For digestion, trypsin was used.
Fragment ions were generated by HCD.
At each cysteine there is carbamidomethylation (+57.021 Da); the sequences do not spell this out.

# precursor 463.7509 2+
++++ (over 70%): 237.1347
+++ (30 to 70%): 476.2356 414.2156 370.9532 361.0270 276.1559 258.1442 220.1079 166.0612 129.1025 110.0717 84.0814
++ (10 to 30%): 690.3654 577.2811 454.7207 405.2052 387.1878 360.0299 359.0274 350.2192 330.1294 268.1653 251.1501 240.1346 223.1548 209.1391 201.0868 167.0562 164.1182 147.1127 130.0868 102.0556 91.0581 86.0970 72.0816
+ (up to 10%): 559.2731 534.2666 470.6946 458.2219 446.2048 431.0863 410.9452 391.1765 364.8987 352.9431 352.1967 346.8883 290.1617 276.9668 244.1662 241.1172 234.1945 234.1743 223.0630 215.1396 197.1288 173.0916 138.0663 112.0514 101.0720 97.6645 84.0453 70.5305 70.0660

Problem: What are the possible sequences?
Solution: HVITAEEK
Est. probability: 85%
Alternatives: VHLETAEK, probability 10%
Another sequence also explains some of the peaks.

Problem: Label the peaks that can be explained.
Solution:
147.1127 → y1
276.1559 → y2
476.2356 → y4
577.2811 → y5
690.3654 → y6
237.1347 → b2
350.2192 → b3
129.1025 → y1-H2O
130.0868 → y1-NH3
258.1442 → y2-H2O
387.1878 → y3-H2O
458.2219 → y4-H2O
559.2731 → y5-H2O
209.1391 → a2
173.0916 → internal-TA
197.1288 → internal-IT-H2O
201.0868 → internal-AE
215.1396 → internal-IT
330.1294 → internal-AEE
72.0816 → immonium V
84.0453 → immonium E-H2O
84.0814 → immonium K-NH3
86.0970 → immonium L/I
102.0556 → immonium E
110.0717 → immonium H

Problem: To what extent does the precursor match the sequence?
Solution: Against the calculated m/z of 463.7507, the error is +0.4 ppm.

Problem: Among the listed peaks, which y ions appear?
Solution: y1, y2, y4, y5 and y6.